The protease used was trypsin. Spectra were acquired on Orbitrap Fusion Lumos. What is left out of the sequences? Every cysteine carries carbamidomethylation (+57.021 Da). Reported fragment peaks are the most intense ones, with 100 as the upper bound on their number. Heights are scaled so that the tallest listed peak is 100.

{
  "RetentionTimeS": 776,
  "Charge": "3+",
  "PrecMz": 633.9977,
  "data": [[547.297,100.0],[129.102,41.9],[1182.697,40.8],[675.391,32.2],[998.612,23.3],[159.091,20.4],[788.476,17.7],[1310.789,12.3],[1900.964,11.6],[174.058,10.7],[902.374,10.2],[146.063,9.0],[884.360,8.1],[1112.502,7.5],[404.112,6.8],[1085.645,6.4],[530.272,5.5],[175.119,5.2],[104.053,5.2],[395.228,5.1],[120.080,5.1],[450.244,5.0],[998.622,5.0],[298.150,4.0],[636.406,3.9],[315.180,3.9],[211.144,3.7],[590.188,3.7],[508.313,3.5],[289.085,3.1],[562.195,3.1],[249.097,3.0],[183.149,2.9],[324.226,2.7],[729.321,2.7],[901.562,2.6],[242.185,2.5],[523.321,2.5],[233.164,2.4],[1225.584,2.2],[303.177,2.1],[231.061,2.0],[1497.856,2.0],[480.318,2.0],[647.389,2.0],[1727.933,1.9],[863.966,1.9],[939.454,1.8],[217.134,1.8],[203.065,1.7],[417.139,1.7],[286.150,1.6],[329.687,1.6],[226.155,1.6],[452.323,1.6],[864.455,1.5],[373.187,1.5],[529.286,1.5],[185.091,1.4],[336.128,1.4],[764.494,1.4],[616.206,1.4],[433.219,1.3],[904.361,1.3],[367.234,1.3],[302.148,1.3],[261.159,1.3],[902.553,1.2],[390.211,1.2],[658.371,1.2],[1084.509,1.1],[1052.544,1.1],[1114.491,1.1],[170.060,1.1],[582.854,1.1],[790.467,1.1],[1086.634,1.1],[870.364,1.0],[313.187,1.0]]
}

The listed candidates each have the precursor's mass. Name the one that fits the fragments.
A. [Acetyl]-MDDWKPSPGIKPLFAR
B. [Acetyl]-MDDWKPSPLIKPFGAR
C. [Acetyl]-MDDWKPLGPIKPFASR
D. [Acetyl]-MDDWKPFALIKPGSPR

Option: B; peptide: [Acetyl]-MDDWKPSPLIKPFGAR.

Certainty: confident
Peak identities: 547.297 [y5] | 1182.697 [y11] | 675.391 [y6] | 998.612 [y9] | 159.091 [Imm-W] | 788.476 [y7] | 1310.789 [y12] | 174.058 [b1] | 902.374 [b7] | 146.063 [a1] | 884.360 [b7-H2O] | 1112.502 [b9] | 404.112 [b3] | 1085.645 [y10] | 530.272 [y5-NH3] | 175.119 [y1] | 104.053 [Imm-M] | 395.228 [int(PSPL)] | 120.080 [Imm-F] | 450.244 [y4] | 636.406 [int(PSPLIK)] | 315.180 [int(WK)] | 211.144 [int(PL)] | 590.188 [b4] | 508.313 [int(PSPLI)] | 289.085 [b2] | 562.195 [a4] | 183.149 [int(PL-CO)] | 324.226 [int(PLI)] | 901.562 [y8] | 242.185 [int(IK)] | 1225.584 [b10] | 303.177 [y3] | 231.061 [int(DD)] | 647.389 [y12-NH3(2+)] | 863.966 [y15(2+)] | 203.065 [int(DD-CO)] | 417.139 [int(DDW)] | 286.150 [y3-NH3] | 329.687 [y6-NH3(2+)] | 226.155 [int(KP)] | 452.323 [int(PLIK)] | 373.187 [int(PFGA)] | 185.091 [int(PS)] | 433.219 [y4-NH3] | 302.148 [int(PFG)] | 658.371 [y6-NH3] | 1084.509 [a9] | 313.187 [int(KPS)]